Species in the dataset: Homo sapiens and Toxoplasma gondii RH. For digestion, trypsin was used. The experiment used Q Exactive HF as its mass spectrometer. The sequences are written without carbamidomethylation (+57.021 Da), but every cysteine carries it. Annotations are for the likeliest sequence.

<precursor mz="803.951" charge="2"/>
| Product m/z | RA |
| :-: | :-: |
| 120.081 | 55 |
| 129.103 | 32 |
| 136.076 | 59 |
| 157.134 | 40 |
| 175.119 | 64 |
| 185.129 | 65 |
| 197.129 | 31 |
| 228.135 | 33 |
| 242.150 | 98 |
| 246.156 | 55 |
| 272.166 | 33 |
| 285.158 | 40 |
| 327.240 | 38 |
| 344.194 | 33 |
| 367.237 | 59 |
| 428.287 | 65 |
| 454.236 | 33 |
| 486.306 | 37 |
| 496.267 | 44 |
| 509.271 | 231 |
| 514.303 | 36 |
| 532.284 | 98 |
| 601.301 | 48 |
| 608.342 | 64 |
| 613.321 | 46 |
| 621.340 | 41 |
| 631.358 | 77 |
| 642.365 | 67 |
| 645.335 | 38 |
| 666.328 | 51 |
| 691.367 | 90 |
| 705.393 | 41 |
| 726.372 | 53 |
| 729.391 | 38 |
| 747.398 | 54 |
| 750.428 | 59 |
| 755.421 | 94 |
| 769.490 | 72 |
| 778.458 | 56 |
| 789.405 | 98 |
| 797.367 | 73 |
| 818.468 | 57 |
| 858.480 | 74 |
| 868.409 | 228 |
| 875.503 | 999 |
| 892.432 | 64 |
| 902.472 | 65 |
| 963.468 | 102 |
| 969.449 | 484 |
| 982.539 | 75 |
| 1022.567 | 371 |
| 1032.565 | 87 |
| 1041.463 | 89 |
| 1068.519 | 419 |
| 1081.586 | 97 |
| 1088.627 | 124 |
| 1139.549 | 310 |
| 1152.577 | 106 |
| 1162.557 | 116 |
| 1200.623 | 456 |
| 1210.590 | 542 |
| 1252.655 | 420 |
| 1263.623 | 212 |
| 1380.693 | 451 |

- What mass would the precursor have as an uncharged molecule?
  The value is 1605.887 Da, the product of (m/z − 1.00728) and 2.

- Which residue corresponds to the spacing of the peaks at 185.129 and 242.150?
  The spacing comes out at 57.021. That corresponds to glycine (G), residue mass 57.021.

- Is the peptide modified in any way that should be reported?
  No modification to report.

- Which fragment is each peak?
  509.271	y4
608.342	y5
778.458	y7
875.503	y8
1022.567	y9
1252.655	y11
185.129	b2
242.150	b3
129.103	y1-H2O
344.194	y3-H2O
858.480	y8-NH3
157.134	a2
367.237	int PGLV
514.303	int PGLVF
642.365	int PGLVFQ
120.081	imm F

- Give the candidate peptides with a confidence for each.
  1. ALGITEFPGLVFQSK | 0.99

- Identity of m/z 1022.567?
  For m/z 1022.567, the assignment is y9: the last 9 residues (FPGLVFQSK), charge 1+.